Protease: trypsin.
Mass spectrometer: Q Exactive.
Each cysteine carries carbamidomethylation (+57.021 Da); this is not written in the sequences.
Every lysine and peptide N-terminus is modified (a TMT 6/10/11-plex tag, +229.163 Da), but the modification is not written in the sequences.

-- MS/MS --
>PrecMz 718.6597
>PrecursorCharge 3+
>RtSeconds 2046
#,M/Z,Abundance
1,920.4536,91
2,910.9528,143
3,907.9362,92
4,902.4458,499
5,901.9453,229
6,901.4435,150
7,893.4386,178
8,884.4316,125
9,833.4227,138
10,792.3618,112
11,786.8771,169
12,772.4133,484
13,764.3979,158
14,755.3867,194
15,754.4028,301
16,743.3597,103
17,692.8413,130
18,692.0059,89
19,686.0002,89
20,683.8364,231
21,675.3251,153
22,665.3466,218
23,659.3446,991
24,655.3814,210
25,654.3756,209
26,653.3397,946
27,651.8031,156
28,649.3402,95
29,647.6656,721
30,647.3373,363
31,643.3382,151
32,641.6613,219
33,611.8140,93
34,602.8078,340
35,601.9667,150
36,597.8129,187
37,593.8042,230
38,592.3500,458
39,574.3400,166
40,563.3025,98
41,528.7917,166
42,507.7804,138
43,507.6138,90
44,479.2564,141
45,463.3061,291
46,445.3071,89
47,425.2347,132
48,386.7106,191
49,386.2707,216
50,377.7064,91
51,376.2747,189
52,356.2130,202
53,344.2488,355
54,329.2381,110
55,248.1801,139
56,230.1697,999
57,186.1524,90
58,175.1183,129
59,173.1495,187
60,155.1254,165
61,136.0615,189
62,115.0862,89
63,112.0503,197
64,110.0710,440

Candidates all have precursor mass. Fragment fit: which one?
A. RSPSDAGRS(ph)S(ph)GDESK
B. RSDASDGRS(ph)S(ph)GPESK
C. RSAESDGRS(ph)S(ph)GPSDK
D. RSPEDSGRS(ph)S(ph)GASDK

A fits best.

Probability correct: 90%
Identified fragments: 230.1697: whole tag, 772.4133: b5, 592.3500: y3, 754.4028: b5-H2O, 463.3061: y2, 386.2707: b1, 755.3867: b5-NH3, 386.7106: b5 2+, 376.2747: y1, 528.7917: b8 2+, 574.3400: y3-H2O, 764.3979: y5, 833.4227: y6-H3PO4, 563.3025: b9-H3PO4 2+, 377.7064: b5-H2O 2+, 686.0002: precursor-H3PO4 3+, 445.3071: a2